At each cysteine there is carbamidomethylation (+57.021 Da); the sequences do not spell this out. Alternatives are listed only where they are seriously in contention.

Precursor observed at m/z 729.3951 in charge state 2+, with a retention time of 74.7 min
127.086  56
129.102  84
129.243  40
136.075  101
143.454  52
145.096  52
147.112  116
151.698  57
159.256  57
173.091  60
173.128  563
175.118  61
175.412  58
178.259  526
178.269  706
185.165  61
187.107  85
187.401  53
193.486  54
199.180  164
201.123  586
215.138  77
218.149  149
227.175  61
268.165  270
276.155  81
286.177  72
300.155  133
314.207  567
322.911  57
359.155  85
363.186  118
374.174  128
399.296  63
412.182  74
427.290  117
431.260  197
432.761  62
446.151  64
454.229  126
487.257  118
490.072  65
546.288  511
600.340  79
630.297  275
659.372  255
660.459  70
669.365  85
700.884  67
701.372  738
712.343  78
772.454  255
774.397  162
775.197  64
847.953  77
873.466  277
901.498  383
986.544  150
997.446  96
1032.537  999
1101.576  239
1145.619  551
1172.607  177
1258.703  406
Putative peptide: ATLADIVEQLQEK (90%)
PTMs: none
Calculated mass: 1456.7773 Da
Precursor error: -1.1 ppm
Explained intensity: 15%
Bond coverage: 8 of 12
Source protein: Spectrin beta, non-erythrocytic 4 (SPTBN4, A0A0A0MV35)
Protein positions: 2322-2334
Fragment annotation:
y1-H2O: 129.10
a2: 145.10
y1: 147.11
b2: 173.09
b3-H2O: 268.17
y2: 276.16
b3: 286.18
b5-H2O: 454.23
y6: 774.40
y7: 873.47
y8: 986.54
y9: 1101.58
y10: 1172.61

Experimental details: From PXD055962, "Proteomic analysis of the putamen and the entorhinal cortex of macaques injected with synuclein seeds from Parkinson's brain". Putamen and entorhinal cortex patches lysed in RIPA; 5 µg protein short SDS-PAGE, in-gel trypsin digestion, peptide extraction; label-free LC-MS/MS on Orbitrap Fusion Lumos. Sample conditions: organism: Papio (baboon). Enzyme: trypsin. Measured on Orbitrap Fusion Lumos (HCD).